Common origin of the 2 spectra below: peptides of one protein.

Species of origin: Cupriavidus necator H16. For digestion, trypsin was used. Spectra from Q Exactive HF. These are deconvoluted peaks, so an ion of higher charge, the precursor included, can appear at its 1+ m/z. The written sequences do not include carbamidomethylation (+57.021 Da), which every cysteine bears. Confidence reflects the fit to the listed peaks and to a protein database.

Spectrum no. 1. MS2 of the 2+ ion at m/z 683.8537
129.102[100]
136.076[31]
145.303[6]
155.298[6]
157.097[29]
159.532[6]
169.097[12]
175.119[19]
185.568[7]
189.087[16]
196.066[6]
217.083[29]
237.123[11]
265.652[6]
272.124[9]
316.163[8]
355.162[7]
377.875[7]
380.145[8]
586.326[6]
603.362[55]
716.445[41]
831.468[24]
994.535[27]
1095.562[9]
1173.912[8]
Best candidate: GVDTYDIPAFLR
How sure: 99%
Peak labels:
129.102[100] [a2]
136.076[31] [imm(Y)]
145.303[6] [?]
155.298[6] [?]
157.097[29] [b2]
159.532[6] [?]
169.097[12] [internal-PA]
175.119[19] [y1]
185.568[7] [?]
189.087[16] [internal-DT-CO]
196.066[6] [?]
217.083[29] [internal-DT]
237.123[11] [?]
265.652[6] [?]
272.124[9] [b3]
316.163[8] [internal-PAF]
355.162[7] [b4-H2O]
377.875[7] [?]
380.145[8] [internal-DTY]
586.326[6] [?]
603.362[55] [y5]
716.445[41] [y6]
831.468[24] [y7]
994.535[27] [y8]
1095.562[9] [?]
1173.912[8] [?]

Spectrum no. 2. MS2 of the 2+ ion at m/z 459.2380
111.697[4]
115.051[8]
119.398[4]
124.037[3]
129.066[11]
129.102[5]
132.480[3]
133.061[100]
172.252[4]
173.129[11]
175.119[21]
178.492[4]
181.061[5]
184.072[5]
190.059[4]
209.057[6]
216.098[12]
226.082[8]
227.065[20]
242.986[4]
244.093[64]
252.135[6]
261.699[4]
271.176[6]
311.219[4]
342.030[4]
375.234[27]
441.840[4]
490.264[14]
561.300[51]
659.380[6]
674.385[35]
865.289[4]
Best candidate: DQIADSLR
How sure: 99%
Peak labels:
111.697[4] [?]
115.051[8] [?]
119.398[4] [?]
124.037[3] [?]
129.066[11] [?]
129.102[5] [?]
132.480[3] [?]
133.061[100] [?]
172.252[4] [?]
173.129[11] [?]
175.119[21] [y1]
178.492[4] [?]
181.061[5] [?]
184.072[5] [?]
190.059[4] [?]
209.057[6] [?]
216.098[12] [a2]
226.082[8] [b2-H2O]
227.065[20] [b2-NH3]
242.986[4] [?]
244.093[64] [b2]
252.135[6] [?]
261.699[4] [?]
271.176[6] [y2-NH3]
311.219[4] [?]
342.030[4] [?]
375.234[27] [y3]
441.840[4] [?]
490.264[14] [y4]
561.300[51] [y5]
659.380[6] [?]
674.385[35] [y6]
865.289[4] [?]

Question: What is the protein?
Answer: Cell division protein FtsZ (ftsZ, Q0K6M9).

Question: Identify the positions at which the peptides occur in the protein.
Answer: DQIADSLR (86-93), GVDTYDIPAFLR (382-393).

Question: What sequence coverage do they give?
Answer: Residues covered: 20; residues in the protein: 397; coverage: 5%.